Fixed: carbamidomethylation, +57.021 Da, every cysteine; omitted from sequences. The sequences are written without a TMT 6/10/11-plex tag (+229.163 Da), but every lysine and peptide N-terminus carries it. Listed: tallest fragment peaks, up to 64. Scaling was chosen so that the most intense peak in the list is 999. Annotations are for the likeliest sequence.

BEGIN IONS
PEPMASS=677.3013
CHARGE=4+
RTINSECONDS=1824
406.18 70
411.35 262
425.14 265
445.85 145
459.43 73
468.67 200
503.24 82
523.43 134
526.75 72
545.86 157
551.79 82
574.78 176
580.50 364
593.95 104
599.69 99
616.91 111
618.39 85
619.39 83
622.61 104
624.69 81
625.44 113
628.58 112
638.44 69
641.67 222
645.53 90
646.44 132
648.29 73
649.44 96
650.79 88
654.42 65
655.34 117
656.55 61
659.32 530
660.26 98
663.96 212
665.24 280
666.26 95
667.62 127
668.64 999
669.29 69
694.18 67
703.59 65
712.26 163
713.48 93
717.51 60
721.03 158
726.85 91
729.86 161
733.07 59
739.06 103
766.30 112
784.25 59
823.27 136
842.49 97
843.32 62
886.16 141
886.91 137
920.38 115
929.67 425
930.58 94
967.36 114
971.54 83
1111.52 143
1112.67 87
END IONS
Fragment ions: 580.50: y6 | 766.30: y7 | 823.27: y8 | 967.36: y10 | 1111.52: y12 | 624.69: y13^2 | 717.51: y15^2 | 842.49: y17^2 | 886.16: y18^2 | 929.67: y19^2 | 655.34: b5 | 712.26: b6 | 729.86: b13^2 | 1112.67: y12 isotope
Leading candidate: HGSGSGHSSSYGQHGSGSGWSSSSGR
Posterior probability: 99%
PTMs: only the fixed ones | Chemical formula: C106[13C]4H161N38[15N]O42 | Calculated mass: 2705.1766 Da | Mass error: -0.2 ppm | Intensity explained: 24% | Cleavages seen: 12 of 25 | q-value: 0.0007 | Observed mass: 2705.176 Da | Order taken from the database: H1-S5, S10-Y11, G12-Q13, G15-S16, G17-S18, S21-R26

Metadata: Sample: Homo sapiens. Reduction with DTT, chloroacetamide alkylation, trypsin digestion, C18 desalting, TMT10plex labeling, pooled, high-pH reversed-phase fractionation into 8 fractions; nano-LC C18 50 cm, Orbitrap Fusion, multinotch SPS-MS3 quantitation. Enzyme used for proteolysis: trypsin. Fragmentation was carried out by CID, with Orbitrap Fusion as the instrument. Expect fragment mass errors of up to 0.5 m/z.